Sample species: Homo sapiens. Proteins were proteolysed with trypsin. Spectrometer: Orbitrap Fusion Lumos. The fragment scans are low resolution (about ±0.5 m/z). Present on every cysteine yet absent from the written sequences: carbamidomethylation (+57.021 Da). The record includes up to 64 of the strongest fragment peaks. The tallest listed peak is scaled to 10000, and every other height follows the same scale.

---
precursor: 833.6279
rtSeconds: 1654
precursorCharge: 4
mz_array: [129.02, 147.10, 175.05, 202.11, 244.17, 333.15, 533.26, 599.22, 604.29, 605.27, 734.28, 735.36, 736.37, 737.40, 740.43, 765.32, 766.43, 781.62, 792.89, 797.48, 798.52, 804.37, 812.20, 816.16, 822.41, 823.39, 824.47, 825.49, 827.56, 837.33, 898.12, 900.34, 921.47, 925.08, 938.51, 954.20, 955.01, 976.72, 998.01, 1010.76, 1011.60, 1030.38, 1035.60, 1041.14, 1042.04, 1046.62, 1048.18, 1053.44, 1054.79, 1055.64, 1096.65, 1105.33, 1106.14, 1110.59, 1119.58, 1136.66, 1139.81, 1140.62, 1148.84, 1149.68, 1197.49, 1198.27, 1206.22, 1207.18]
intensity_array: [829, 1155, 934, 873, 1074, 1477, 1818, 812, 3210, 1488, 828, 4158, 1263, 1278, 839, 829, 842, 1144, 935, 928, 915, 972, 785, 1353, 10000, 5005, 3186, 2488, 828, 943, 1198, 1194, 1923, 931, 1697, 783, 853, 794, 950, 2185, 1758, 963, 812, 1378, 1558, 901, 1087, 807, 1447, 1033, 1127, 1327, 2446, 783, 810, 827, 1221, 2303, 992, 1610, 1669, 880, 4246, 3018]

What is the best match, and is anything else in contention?
SSQGGSLPSEEKGHPQEESEESNVSMASLGEK - firm, 99%

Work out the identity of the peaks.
{"y1": 147.10, "y3": 333.15, "y5": 533.26, "y6": 604.29, "y7": 735.36, "y8": 822.41, "y9": 921.47, "y10": 1035.60, "y14²⁺": 734.28, "y29³⁺": 1010.76, "y30³⁺": 1053.44, "b2": 175.05, "b19²⁺": 976.72, "b20²⁺": 1041.14, "b22²⁺": 1148.84, "b23²⁺": 1206.22, "b7-H2O": 599.22, "b21-H2O²⁺": 1096.65, "y6 13C": 605.27, "y7 13C": 736.37, "y8 13C": 823.39}

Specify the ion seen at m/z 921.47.
m/z 921.47 = y9; the last 9 residues (VSMASLGEK), charge 1+.

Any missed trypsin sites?
The sequence shows 1: after K12.